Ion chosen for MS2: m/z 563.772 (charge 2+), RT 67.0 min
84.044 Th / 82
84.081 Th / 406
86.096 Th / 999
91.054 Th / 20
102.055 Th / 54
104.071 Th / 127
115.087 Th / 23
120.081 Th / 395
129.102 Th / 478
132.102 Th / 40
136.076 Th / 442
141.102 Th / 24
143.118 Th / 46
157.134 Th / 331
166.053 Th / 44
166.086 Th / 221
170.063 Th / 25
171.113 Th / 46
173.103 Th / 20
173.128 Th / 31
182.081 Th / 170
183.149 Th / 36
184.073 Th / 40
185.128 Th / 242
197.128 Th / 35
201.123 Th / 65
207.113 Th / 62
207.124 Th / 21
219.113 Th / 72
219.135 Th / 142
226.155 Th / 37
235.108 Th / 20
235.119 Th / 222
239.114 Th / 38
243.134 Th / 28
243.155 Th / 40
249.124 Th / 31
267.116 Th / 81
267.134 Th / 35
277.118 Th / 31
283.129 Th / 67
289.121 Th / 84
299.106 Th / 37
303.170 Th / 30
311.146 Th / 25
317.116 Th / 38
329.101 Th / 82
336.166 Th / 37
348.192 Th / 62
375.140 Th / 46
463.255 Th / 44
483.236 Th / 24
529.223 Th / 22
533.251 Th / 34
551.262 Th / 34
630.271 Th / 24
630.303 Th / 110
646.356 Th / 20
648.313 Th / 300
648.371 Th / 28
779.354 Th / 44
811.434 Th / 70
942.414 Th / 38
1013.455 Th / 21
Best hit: LAYMPHTFF (0.98)
Theoretical neutral mass: 1125.5317 Da
Bond coverage: 6 of 8
Species: Homo sapiens
Order not fixed by the main ion series: H6-F8
Peak annotations:
84.044 Th / 82 <?>
84.081 Th / 406 <?>
86.096 Th / 999 <imm. L/I>
91.054 Th / 20 <?>
102.055 Th / 54 <?>
104.071 Th / 127 <?>
115.087 Th / 23 <?>
120.081 Th / 395 <imm. F>
129.102 Th / 478 <?>
132.102 Th / 40 <?>
136.076 Th / 442 <imm. Y>
141.102 Th / 24 <?>
143.118 Th / 46 <?>
157.134 Th / 331 <a(2)>
166.053 Th / 44 <?>
166.086 Th / 221 <y(1)>
170.063 Th / 25 <?>
171.113 Th / 46 <?>
173.103 Th / 20 <?>
173.128 Th / 31 <?>
182.081 Th / 170 <?>
183.149 Th / 36 <?>
184.073 Th / 40 <?>
185.128 Th / 242 <b(2)>
197.128 Th / 35 <?>
201.123 Th / 65 <?>
207.113 Th / 62 <int(AY-CO)>
207.124 Th / 21 <int(PH-CO)>
219.113 Th / 72 <?>
219.135 Th / 142 <?>
226.155 Th / 37 <?>
235.108 Th / 20 <int(AY)>
235.119 Th / 222 <int(PH)>
239.114 Th / 38 <int(HT)>
243.134 Th / 28 <?>
243.155 Th / 40 <?>
249.124 Th / 31 <int(TF)>
267.116 Th / 81 <?>
267.134 Th / 35 <?>
277.118 Th / 31 <?>
283.129 Th / 67 <?>
289.121 Th / 84 <?>
299.106 Th / 37 <?>
303.170 Th / 30 <?>
311.146 Th / 25 <?>
317.116 Th / 38 <?>
329.101 Th / 82 <?>
336.166 Th / 37 <int(PHT)>
348.192 Th / 62 <b(3)>
375.140 Th / 46 <?>
463.255 Th / 44 <?>
483.236 Th / 24 <int(PHTF)>
529.223 Th / 22 <int(YMPH)>
533.251 Th / 34 <y(4)-H2O>
551.262 Th / 34 <y(4)>
630.271 Th / 24 <?>
630.303 Th / 110 <y(5)-H2O>
646.356 Th / 20 <?>
648.313 Th / 300 <y(5)>
648.371 Th / 28 <?>
779.354 Th / 44 <y(6)>
811.434 Th / 70 <?>
942.414 Th / 38 <y(7)>
1013.455 Th / 21 <y(8)>

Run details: Species in the dataset: Homo sapiens and Human immunodeficiency virus 1. The sample: strain: CD4.221-C*12:02; material: B lymphoblastoid cells; treatment: HIV-1 NL4-3 PolV472A infection; genotype: virus Pol V472A mutant; time: 3 days post infection; extract: HLA class I peptides (W6/32 immunoprecipitation); fraction: even fraction pool. A protease was not used on the sample before the peptides were measured. Run on Q Exactive HF.